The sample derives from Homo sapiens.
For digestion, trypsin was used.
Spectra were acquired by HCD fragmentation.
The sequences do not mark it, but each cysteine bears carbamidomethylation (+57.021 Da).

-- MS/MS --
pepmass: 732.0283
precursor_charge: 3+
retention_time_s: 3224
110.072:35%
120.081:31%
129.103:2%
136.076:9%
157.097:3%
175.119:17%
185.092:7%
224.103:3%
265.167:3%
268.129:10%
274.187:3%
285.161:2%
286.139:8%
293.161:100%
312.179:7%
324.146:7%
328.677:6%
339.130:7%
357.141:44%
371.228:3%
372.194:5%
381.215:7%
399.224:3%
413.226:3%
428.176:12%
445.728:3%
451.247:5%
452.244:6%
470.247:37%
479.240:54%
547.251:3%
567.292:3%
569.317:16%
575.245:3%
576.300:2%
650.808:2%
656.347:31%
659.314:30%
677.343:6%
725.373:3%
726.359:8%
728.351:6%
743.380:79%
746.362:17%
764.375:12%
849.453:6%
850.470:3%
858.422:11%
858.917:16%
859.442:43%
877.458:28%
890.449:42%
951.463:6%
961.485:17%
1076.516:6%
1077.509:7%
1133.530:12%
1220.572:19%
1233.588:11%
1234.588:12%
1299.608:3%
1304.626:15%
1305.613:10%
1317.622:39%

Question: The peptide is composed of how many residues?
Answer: The peptide has 20 residues.

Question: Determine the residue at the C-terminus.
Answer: Arginine (R)

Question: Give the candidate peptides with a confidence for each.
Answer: {"(+42.01)-LHWPTSLPSGDAFSSVGTHR": "very strong"}

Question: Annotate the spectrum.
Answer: 293.161 (b2), 743.380 (y7), 479.240 (b3), 357.141 (internal-PSGD), 859.442 (b7-H2O), 890.449 (y8), 1317.622 (y13), 470.247 (y4), 110.072 (immonium H), 656.347 (y6), 120.081 (immonium F), 659.314 (y13^2), 877.458 (b7), 1220.572 (y12), 961.485 (y9), 746.362 (b6-H2O), 175.119 (y1), 569.317 (y5), 858.917 (y17^2 isotope), 1304.626 (b12), 1133.530 (y11), 428.176 (internal-PSGDA), 764.375 (b6), 1234.588 (b11 isotope), 1233.588 (b11), 858.422 (y17^2), 268.129 (internal-PTS-H2O), 726.359 (b13^2), 286.139 (internal-PTS), 185.092 (internal-PS), 324.146 (internal-HW), 312.179 (y2), 1076.516 (y10), 677.343 (b5), 951.463 (y18^2), 328.677 (y6^2), 451.247 (a3), 372.194 (y7^2), 413.226 (y3), 445.728 (y8^2), 157.097 (internal-VG), 399.224 (internal-PTSL), 725.373 (y7-H2O), 1299.608 (y13-H2O), 265.167 (a2), 575.245 (internal-PSGDAF), 285.161 (y5^2), 576.300 (b4), 129.103 (internal-VG-CO)

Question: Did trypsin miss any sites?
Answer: Missed sites: 0.